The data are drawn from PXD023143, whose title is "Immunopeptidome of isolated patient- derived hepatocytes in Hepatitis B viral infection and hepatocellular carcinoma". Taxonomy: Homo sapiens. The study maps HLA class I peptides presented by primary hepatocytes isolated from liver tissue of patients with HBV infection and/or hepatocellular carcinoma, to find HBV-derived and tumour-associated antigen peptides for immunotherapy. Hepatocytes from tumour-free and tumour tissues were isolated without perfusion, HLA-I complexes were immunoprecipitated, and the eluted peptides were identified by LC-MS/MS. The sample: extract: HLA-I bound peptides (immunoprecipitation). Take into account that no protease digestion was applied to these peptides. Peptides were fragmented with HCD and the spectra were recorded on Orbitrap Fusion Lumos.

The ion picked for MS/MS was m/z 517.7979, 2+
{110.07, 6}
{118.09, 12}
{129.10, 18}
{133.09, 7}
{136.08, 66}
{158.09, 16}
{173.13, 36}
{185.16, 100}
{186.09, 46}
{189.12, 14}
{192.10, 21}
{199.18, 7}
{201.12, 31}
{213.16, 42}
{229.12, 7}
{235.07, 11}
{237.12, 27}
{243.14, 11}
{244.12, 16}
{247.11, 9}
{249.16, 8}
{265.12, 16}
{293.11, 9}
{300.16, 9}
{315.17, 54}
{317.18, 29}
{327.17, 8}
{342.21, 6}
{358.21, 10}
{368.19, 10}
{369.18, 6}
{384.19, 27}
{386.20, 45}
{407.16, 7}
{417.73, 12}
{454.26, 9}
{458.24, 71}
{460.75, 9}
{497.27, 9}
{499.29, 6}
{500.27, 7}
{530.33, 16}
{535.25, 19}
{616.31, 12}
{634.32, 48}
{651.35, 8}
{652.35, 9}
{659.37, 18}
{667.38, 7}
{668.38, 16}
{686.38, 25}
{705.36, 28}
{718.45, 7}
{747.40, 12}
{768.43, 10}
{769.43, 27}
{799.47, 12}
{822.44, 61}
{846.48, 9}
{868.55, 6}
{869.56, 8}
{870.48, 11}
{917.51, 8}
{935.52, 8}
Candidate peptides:
#1 VLYENKVAV, probability 99%
Modified residues: none | Elemental formula: C48H79N11O14 | Theoretical neutral mass: 1033.5808 Da | Mass error: +0.4 ppm | Share of listed intensity explained: 33% | Bonds covered: 7 of 8 | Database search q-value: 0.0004 | Protein match: GATOR2 complex protein MIOS (MIOS, Q9NXC5) | Residues: 605-613 | Organism: Homo sapiens | Measured neutral mass: 1033.581 Da
Peak labels:
118.09,y1
189.12,y2
530.33,y5
659.37,y6
822.44,y7
935.52,y8
213.16,b2
747.40,b6
846.48,b7
917.51,b8
358.21,b3-H2O
185.16,a2
342.21,internal NKV
407.16,internal YEN
535.25,internal YENK
136.08,immonium Y